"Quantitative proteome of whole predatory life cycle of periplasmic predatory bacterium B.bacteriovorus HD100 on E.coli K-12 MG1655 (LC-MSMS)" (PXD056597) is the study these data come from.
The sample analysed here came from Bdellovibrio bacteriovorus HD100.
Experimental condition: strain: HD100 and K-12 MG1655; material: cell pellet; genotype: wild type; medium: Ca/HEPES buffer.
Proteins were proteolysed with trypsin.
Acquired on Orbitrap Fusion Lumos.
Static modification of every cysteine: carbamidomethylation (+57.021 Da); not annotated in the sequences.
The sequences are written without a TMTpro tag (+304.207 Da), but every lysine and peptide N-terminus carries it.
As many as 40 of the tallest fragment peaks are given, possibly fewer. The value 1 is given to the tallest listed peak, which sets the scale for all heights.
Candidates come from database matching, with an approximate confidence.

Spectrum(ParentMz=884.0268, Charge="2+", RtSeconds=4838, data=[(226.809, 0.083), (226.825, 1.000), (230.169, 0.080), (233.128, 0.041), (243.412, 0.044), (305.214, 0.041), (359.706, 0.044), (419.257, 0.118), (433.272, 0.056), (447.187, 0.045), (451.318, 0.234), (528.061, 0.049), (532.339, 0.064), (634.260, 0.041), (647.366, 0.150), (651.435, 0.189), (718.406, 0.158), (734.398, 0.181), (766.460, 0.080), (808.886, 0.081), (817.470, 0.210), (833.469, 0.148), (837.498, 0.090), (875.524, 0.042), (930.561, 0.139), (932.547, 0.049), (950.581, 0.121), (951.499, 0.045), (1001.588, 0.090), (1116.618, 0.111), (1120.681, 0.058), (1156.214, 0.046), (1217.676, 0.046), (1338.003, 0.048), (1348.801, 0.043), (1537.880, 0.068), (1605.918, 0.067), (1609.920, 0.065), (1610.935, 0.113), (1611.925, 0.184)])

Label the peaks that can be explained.
y1 +K = 451.32, y3 +TV = 651.44, y4 +D = 766.46, y5 +A = 837.50, y6 +L = 950.58, y8 +AV = 1120.68, y10 +LD = 1348.80, b1 +N = 419.26, b2 +L = 532.34, b3 +D = 647.37, b4 +A = 718.41, b5 +V = 817.47, b6 +L = 930.56, b7 +A = 1001.59, b8 +D = 1116.62, b9 +T = 1217.68, cleaved tag = 305.21

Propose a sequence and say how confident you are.
NLDAVLADTVK
Reliability: 0.99
Lower-ranked matches: none found

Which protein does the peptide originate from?
EcxA zinc-binding domain-containing protein (Bd1841, Q6MM07), residues 587 to 597.